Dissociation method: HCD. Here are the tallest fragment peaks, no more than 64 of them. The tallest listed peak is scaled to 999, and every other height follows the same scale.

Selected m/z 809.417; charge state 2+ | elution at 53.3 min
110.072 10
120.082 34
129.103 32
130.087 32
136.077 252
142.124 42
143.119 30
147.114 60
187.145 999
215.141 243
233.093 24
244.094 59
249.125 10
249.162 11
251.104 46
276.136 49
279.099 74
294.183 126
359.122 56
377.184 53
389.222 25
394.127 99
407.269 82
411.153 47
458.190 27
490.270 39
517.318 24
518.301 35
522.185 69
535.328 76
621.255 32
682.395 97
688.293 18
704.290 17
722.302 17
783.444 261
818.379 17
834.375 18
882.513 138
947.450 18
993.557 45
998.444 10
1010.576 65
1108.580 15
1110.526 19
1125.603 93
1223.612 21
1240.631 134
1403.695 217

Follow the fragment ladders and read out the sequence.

A neutral mass of 1616.819 Da follows from the precursor at m/z 809.417 with charge 2+.

y ions in order from the C-terminus, measured from water plus a proton (19.018):
y1 147.114: +128.096 = K
y2 294.183: +147.069 = F
y3 407.269: +113.086 = L/I
y4 535.328: +128.059 = Q
y5 682.395: +147.067 = F
y6 783.444: +101.049 = T
y7 882.513: +99.069 = V
y8 1010.576: +128.063 = Q
y9 1125.603: +115.027 = D
y10 1240.631: +115.028 = D
y11 1403.695: +163.064 = Y
Beyond the last y ion, up to the whole peptide (MH+): 214.13 = a mass that would fit L/I + T

The steps fix {214.13}YDDQVTFQLFK, where a mass stands for residues that they leave open. Any L could be I.

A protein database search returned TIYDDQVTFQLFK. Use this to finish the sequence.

Gap 214.13 -> TI (214.132)
The whole peptide comes to 1616.809 Da, against 1616.819 measured.

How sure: firm, 99%
Ions assigned: 187.145 a2; 783.444 y6; 136.077 immonium Y; 215.141 b2; 1403.695 y11; 882.513 y7; 1240.631 y10; 294.183 y2; 394.127 internal-YDD; 682.395 y5; 1125.603 y9; 407.269 y3; 535.328 y4; 279.099 internal-YD; 522.185 internal-YDDQ; 1010.576 y8; 147.114 y1; 244.094 internal-DQ; 359.122 internal-DDQ; 377.184 internal-TFQ; 276.136 internal-FQ; 251.104 internal-YD-28; 490.270 internal-TFQL; 518.301 y4-17; 120.082 immonium F; 130.087 y1-17; 129.103 y1-18; 458.190 internal-DDQV; 389.222 internal-FQL; 517.318 y4-18; 1223.612 y10-17; 1108.580 y9-17; 249.125 internal-TF